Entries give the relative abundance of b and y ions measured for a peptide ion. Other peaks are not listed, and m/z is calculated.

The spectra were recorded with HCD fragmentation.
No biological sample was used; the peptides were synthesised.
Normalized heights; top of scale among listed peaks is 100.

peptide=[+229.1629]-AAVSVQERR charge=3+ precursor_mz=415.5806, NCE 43
> Mz = 372.244 | ab = 100 | ann = b2
> Mz = 175.119 | ab = 72 | ann = y1
> Mz = 471.313 | ab = 58 | ann = b3
> Mz = 558.345 | ab = 46 | ann = b4
> Mz = 301.207 | ab = 39 | ann = b1
> Mz = 166.114 | ab = 25 | ann = y2++
> Mz = 472.767 | ab = 8 | ann = y8++
> Mz = 331.220 | ab = 7 | ann = y2
> Mz = 437.249 | ab = 5 | ann = y7++
> Mz = 774.422 | ab = 5 | ann = y6
> Mz = 387.714 | ab = 4 | ann = y6++
> Mz = 344.198 | ab = 3 | ann = y5++
> Mz = 460.263 | ab = 3 | ann = y3
> Mz = 588.321 | ab = 3 | ann = y4
> Mz = 657.413 | ab = 3 | ann = b5
> Mz = 294.664 | ab = 2 | ann = y4++
> Mz = 687.390 | ab = 2 | ann = y5
> Mz = 230.635 | ab = 1 | ann = y3++
> Mz = 785.472 | ab = 1 | ann = b6

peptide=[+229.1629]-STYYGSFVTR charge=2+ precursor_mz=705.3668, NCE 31
> Mz = 175.119 | ab = 100 | ann = y1
> Mz = 888.430 | ab = 87 | ann = b6
> Mz = 1035.499 | ab = 74 | ann = b7
> Mz = 581.313 | ab = 59 | ann = b3
> Mz = 317.202 | ab = 49 | ann = b1
> Mz = 1093.531 | ab = 48 | ann = y9
> Mz = 1134.567 | ab = 41 | ann = b8
> Mz = 829.420 | ab = 40 | ann = y7
> Mz = 666.357 | ab = 37 | ann = y6
> Mz = 744.377 | ab = 37 | ann = b4
> Mz = 418.250 | ab = 36 | ann = b2
> Mz = 1235.615 | ab = 36 | ann = b9
> Mz = 992.484 | ab = 34 | ann = y8
> Mz = 801.398 | ab = 33 | ann = b5
> Mz = 276.167 | ab = 13 | ann = y2
> Mz = 522.303 | ab = 8 | ann = y4
> Mz = 375.235 | ab = 7 | ann = y3
> Mz = 609.336 | ab = 7 | ann = y5

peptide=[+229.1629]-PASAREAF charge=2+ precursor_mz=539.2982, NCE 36
> Mz = 166.086 | ab = 100 | ann = y1
> Mz = 356.719 | ab = 98 | ann = b5++
> Mz = 421.240 | ab = 84 | ann = b6++
> Mz = 556.329 | ab = 80 | ann = b4
> Mz = 485.292 | ab = 63 | ann = b3
> Mz = 456.759 | ab = 49 | ann = b7++
> Mz = 398.260 | ab = 47 | ann = b2
> Mz = 751.373 | ab = 43 | ann = y7
> Mz = 237.123 | ab = 41 | ann = y2
> Mz = 680.336 | ab = 35 | ann = y6
> Mz = 593.304 | ab = 31 | ann = y5

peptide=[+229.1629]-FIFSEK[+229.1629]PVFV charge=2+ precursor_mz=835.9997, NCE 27
> Mz = 777.460 | ab = 100 | ann = b9++
> Mz = 703.926 | ab = 99 | ann = b8++
> Mz = 605.865 | ab = 82 | ann = b6++
> Mz = 490.323 | ab = 37 | ann = b2
> Mz = 377.239 | ab = 36 | ann = b1
> Mz = 818.534 | ab = 25 | ann = y5
> Mz = 1181.677 | ab = 23 | ann = y8
> Mz = 853.466 | ab = 19 | ann = b5
> Mz = 637.391 | ab = 18 | ann = b3
> Mz = 461.276 | ab = 17 | ann = y4
> Mz = 1034.608 | ab = 16 | ann = y7
> Mz = 1294.761 | ab = 15 | ann = y9
> Mz = 1210.724 | ab = 12 | ann = b6
> Mz = 654.392 | ab = 7 | ann = b7++
> Mz = 947.576 | ab = 6 | ann = y6
> Mz = 724.423 | ab = 5 | ann = b4
> Mz = 265.155 | ab = 4 | ann = y2

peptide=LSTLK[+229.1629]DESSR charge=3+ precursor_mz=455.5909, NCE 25
> Mz = 582.825 | ab = 100 | ann = y8++
> Mz = 626.341 | ab = 100 | ann = y9++
> Mz = 475.759 | ab = 63 | ann = y6++
> Mz = 532.301 | ab = 40 | ann = y7++
> Mz = 593.253 | ab = 33 | ann = y5
> Mz = 201.123 | ab = 16 | ann = b2
> Mz = 349.183 | ab = 15 | ann = y3
> Mz = 478.226 | ab = 12 | ann = y4
> Mz = 175.119 | ab = 9 | ann = y1
> Mz = 302.171 | ab = 3 | ann = b3
> Mz = 386.760 | ab = 2 | ann = b5++
> Mz = 262.151 | ab = 1 | ann = y2